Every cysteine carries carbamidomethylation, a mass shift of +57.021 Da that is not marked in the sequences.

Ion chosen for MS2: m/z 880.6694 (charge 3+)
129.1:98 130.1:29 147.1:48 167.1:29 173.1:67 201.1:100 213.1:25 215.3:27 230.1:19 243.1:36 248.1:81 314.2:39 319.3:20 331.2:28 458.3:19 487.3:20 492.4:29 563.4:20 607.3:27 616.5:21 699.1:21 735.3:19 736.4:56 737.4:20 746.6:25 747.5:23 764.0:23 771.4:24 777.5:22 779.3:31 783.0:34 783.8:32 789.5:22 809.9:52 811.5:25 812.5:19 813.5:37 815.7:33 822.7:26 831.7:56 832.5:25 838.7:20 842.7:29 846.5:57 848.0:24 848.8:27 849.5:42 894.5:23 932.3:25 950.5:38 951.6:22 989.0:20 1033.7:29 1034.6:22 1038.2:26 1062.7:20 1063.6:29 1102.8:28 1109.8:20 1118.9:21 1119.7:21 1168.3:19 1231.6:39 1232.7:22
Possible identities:
1. KSDGVKESS(ph)ES(ph)T(ph)NTTIEDEDTK (confidence 0.15)
2. KSDGVKES(ph)S(ph)ES(ph)TNTTIEDEDTK (confidence 0.15)
3. KSDGVKES(ph)S(ph)EST(ph)NTTIEDEDTK (confidence 0.10)
4. KSDGVKES(ph)SES(ph)T(ph)NTTIEDEDTK (confidence 0.10)
Assignments, assuming the first:
129.1 98 y1-H2O
130.1 29 ?
147.1 48 y1
167.1 29 ?
173.1 67 ?
201.1 100 ?
213.1 25 ?
215.3 27 ?
230.1 19 ?
243.1 36 ?
248.1 81 y2
314.2 39 b3-NH3
319.3 20 ?
331.2 28 b3
458.3 19 ?
487.3 20 b5
492.4 29 y4
563.4 20 ?
607.3 27 y5
616.5 21 ?
699.1 21 ?
735.3 19 ?
736.4 56 y6
737.4 20 y6 iso1
746.6 25 b13-H3PO4++
747.5 23 ?
764.0 23 ?
771.4 24 ?
777.5 22 ?
779.3 31 ?
783.0 34 ?
783.8 32 ?
789.5 22 ?
809.9 52 ?
811.5 25 ?
812.5 19 ?
813.5 37 b8-H2O
815.7 33 ?
822.7 26 ?
831.7 56 ?
832.5 25 ?
838.7 20 ?
842.7 29 ?
846.5 57 ?
848.0 24 ?
848.8 27 ?
849.5 42 y7
894.5 23 ?
932.3 25 ?
950.5 38 y8
951.6 22 y8 iso1
989.0 20 ?
1033.7 29 ?
1034.6 22 ?
1038.2 26 ?
1062.7 20 ?
1063.6 29 ?
1102.8 28 ?
1109.8 20 ?
1118.9 21 ?
1119.7 21 ?
1168.3 19 ?
1231.6 39 ?
1232.7 22 ?

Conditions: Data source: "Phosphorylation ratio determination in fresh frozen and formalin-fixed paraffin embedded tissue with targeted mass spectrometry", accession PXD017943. The analysed material came from Homo sapiens. The instrument used was Orbitrap Fusion Lumos. Fragment masses are of low resolution, good to about 0.5 m/z.